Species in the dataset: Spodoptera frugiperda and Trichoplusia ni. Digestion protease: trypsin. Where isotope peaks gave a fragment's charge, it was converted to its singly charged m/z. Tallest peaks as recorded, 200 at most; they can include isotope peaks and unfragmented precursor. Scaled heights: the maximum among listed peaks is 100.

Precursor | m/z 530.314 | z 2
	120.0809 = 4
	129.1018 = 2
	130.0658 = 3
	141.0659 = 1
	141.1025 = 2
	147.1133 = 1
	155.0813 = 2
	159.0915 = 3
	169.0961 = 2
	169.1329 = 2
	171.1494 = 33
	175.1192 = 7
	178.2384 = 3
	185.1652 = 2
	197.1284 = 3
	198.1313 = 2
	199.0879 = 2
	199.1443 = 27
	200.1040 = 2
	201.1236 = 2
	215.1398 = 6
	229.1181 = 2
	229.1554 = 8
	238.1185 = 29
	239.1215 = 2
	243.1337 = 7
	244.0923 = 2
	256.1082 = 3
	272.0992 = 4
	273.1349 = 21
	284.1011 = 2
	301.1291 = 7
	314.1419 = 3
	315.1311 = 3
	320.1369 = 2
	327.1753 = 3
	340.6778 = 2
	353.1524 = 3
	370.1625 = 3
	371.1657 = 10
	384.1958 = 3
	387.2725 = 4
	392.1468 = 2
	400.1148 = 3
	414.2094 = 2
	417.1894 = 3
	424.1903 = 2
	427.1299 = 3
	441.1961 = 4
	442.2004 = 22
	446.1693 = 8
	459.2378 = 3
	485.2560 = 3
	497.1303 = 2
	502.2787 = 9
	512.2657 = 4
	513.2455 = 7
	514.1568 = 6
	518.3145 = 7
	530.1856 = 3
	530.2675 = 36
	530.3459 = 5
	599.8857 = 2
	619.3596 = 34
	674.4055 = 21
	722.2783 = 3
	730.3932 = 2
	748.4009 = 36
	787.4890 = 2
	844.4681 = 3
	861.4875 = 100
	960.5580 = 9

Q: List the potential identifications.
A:
- VVLETMLVR [confident]

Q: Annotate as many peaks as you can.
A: 171.1494: a(2), 175.1192: y(1), 199.1443: b(2), 215.1398: int(LE-28), 243.1337: int(LE), 387.2725: y(3), 518.3145: y(4), 619.3596: y(5), 730.3932: y(6)-18, 748.4009: y(6), 844.4681: y(7)-17, 861.4875: y(7), 960.5580: y(8)